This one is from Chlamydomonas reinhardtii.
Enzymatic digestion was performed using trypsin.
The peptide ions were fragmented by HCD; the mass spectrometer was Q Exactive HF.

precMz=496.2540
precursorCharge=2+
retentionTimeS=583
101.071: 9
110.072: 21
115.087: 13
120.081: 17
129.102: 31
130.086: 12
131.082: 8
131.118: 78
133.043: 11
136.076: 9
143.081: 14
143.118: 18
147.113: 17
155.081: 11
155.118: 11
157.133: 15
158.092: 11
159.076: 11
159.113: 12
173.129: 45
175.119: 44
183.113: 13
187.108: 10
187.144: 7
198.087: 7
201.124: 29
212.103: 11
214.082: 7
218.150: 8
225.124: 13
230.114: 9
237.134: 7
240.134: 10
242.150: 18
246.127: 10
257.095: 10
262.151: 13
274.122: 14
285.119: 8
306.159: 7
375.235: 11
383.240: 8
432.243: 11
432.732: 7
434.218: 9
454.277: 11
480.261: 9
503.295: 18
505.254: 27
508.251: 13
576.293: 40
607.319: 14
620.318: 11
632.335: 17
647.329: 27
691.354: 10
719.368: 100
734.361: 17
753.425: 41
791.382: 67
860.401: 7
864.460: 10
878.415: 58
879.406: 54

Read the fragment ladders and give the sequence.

Since the precursor at m/z 496.2540 has charge 2+, its neutral mass is 990.493 Da.

y ladder as read from the C-terminus, with water plus a proton (19.018) as the base:
y1 175.119: +156.101 = R
y2 306.159: +131.040 = M
y3 434.218: +128.059 = Q
y4 505.254: +71.036 = A
y5 576.293: +71.039 = A
y6 647.329: +71.036 = A
y7 734.361: +87.032 = S
y8 791.382: +57.021 = G
y9 878.415: +87.033 = S
Remainder from the last y ion to MH+: 113.09 = L/I

It matches LSGSAAAQMR, which is 990.492 Da by calculation. The mass differences alone cannot distinguish L from I.

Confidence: confident
What each peak is: {"101.071": "imm Q", "158.092": "y1-NH3", "173.129": "a2", "175.119": "y1", "183.113": "b2-H2O", "201.124": "b2", "212.103": "internal SAA-H2O", "230.114": "internal SAA", "240.134": "b3-H2O", "306.159": "y2", "434.218": "y3", "505.254": "y4", "576.293": "y5", "647.329": "y6", "734.361": "y7", "791.382": "y8", "860.401": "y9-H2O", "878.415": "y9"}
Further peaks fit a co-eluting peptide: LC(cam)SEQLSR, 2+, precursor 496.74. Ions: y2 262.151, b2 274.122, y3 375.235, y4 503.295, y5 632.335, y6 719.368